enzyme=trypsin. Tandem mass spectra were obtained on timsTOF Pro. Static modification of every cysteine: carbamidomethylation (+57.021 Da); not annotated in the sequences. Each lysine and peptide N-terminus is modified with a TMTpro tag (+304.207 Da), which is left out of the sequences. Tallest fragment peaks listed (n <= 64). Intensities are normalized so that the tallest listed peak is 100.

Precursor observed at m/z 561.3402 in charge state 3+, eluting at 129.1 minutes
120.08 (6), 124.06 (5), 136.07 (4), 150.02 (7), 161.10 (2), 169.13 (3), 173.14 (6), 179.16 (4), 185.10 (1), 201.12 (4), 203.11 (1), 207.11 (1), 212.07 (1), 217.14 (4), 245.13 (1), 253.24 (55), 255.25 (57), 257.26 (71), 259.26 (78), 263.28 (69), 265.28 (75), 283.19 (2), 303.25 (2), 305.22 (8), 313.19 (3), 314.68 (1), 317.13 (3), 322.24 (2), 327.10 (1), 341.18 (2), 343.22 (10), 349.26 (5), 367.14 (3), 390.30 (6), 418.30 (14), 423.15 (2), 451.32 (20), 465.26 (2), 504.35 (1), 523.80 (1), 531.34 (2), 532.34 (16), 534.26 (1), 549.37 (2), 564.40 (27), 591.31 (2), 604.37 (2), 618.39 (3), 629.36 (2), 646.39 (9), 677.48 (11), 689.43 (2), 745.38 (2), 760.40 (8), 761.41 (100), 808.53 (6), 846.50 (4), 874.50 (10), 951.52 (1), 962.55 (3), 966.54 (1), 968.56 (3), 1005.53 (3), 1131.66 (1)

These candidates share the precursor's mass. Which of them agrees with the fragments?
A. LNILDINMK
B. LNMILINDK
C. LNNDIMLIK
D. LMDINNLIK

The answer is LNNDIMLIK, option C. Matches among the b and y ions: 3 for A, 3 for B, 10 for C and 5 for D.

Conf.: 99%
Peaks accounted for: 761.41 -> b4, 564.40 -> y2, 451.32 -> y1, 532.34 -> b2, 418.30 -> b1, 677.48 -> y3, 874.50 -> b5, 646.39 -> b3, 808.53 -> y4, 390.30 -> a1, 846.50 -> a5, 618.39 -> a3, 1005.53 -> b6, 504.35 -> a2